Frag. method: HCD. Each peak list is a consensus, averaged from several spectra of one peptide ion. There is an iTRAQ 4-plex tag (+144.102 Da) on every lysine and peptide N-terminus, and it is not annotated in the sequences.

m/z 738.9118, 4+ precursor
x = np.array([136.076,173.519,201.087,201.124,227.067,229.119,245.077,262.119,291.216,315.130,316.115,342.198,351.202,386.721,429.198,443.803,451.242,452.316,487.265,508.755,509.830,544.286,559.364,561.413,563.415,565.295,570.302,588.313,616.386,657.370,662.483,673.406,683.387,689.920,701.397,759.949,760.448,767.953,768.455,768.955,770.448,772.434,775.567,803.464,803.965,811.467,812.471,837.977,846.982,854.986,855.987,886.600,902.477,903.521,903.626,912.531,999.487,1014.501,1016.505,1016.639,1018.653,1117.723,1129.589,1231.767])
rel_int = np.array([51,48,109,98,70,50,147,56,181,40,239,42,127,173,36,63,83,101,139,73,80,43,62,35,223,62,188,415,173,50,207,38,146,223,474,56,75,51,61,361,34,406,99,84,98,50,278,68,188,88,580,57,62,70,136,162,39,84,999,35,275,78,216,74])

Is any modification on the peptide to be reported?
No, none.

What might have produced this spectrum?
{"DLNTLAEDLLSSGTFNVDQIVKK": "very strong, 99%"}

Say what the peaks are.
201.087: int AE, 201.124: int LS, 227.067: int ED-H2O, 229.119: int DL, 245.077: int ED, 262.119: int FN, 291.216: y1, 316.115: int AED, 342.198: int DLL, 429.198: int LAED, 443.803: y5-NH3++, 452.316: y5++, 487.265: b3, 509.830: y6++, 559.364: y7++, 563.415: y2, 570.302: b4-H2O, 588.313: b4, 616.386: y8++, 662.483: y3, 673.406: a5, 683.387: b5-H2O, 689.920: y9++, 701.397: b5, 759.949: y11-H2O++, 760.448: y11-NH3++, 768.955: y11++, 772.434: b6, 775.567: y4, 803.464: y12-H2O++, 803.965: y12-NH3++, 812.471: y12++, 846.982: y13-H2O++, 855.987: y13++, 886.600: y5-NH3, 903.521: y14-H2O++, 903.626: y5, 912.531: y14++, 999.487: b8-NH3, 1016.505: b8, 1018.653: y6, 1117.723: y7, 1129.589: b9, 1231.767: y8

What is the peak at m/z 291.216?
At m/z 291.216 the ion is y1, which denotes the last residue (K), charge 1+.

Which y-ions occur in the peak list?
y1, y2, y3, y4, y5, y6, y7, y8, y9, y11, y12, y13 and y14.

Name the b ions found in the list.
b3, b4, b5, b6, b8 and b9.